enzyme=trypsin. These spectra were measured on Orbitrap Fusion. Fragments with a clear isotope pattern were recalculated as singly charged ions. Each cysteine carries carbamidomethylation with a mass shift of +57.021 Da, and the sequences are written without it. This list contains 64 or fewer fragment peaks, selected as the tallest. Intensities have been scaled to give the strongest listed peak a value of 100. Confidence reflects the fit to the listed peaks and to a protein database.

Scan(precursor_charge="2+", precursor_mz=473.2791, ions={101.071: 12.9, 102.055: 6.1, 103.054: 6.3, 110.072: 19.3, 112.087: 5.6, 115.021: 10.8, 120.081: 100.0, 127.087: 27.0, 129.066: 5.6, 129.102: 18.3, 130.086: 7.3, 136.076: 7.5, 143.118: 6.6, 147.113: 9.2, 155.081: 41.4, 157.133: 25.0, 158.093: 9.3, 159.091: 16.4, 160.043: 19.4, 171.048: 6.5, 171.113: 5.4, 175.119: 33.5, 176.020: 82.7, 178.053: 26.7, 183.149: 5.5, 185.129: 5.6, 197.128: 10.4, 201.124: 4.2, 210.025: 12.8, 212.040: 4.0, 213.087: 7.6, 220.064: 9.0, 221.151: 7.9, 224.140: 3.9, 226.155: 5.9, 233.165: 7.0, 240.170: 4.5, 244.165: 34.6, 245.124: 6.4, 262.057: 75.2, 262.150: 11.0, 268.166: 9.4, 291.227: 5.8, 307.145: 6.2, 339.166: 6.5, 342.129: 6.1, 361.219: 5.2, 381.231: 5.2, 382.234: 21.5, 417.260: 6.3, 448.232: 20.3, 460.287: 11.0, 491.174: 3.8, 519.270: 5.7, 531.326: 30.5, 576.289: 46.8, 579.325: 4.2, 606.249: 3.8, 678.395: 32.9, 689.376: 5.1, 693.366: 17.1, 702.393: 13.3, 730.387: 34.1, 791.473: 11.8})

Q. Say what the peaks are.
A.
- F immonium, 120.081
- b2, 155.081
- y1, 175.119
- y6, 678.395
- y5, 531.326
- a2, 127.087
- y7, 791.473
- y2, 262.150
- y4, 460.287
- b3, 268.166
- y1-NH3, 158.093
- y2-NH3, 245.124
- R-NH3 immonium, 112.087
- y3, 361.219
- a3, 240.170

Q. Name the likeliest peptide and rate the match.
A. GPLFAVVSR, probability 0.99

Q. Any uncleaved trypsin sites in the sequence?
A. Missed cleavages: none.

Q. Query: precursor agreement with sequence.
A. The calculated m/z comes out at 473.2795, for an error of -0.7 ppm.

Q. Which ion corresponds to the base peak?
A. The peak at m/z 120.081 is F immonium: the immonium ion of phenylalanine.